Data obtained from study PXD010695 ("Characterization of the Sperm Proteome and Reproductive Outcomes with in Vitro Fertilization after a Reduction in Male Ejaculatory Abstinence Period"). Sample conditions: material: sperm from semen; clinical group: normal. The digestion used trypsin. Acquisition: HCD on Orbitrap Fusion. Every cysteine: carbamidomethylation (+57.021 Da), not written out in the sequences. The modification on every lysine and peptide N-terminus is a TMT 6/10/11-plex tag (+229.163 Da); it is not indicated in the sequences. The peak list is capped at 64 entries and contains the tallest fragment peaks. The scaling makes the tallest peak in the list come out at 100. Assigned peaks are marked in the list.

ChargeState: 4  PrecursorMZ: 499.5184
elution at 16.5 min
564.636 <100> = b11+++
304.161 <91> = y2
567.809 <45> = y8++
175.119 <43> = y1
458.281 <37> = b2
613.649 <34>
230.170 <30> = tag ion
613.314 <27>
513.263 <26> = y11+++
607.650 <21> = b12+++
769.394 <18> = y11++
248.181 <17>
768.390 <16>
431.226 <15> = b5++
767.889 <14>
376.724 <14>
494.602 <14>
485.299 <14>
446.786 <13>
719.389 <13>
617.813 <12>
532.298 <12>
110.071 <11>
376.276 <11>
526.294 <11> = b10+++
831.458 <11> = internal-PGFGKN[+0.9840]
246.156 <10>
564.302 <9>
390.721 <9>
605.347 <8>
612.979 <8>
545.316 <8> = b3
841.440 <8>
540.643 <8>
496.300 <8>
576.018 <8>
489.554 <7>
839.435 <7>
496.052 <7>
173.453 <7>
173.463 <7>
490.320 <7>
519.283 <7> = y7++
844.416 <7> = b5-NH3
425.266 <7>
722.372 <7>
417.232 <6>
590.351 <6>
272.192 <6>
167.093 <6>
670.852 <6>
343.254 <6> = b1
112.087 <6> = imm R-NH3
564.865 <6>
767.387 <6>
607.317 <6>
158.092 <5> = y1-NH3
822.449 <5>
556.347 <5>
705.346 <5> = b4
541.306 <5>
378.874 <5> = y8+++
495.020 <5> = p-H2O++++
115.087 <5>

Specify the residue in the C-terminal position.
R = arginine.

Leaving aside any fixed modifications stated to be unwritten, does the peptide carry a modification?
Yes. Present: deamidation on N11.

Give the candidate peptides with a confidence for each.
* LDSCRPGFGKN[+0.9840]ER | very strong, 99%

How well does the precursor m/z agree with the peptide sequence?
That is an error of +1.8 ppm, since the calculated m/z is 499.5175.

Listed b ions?
b1, b2, b3, b4, b5, b10, b11 and b12.

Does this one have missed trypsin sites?
Yes: after K10 (1 in all).

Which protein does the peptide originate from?
Zona pellucida-binding protein 2 (ZPBP2, Q6X784), residues 275 to 287.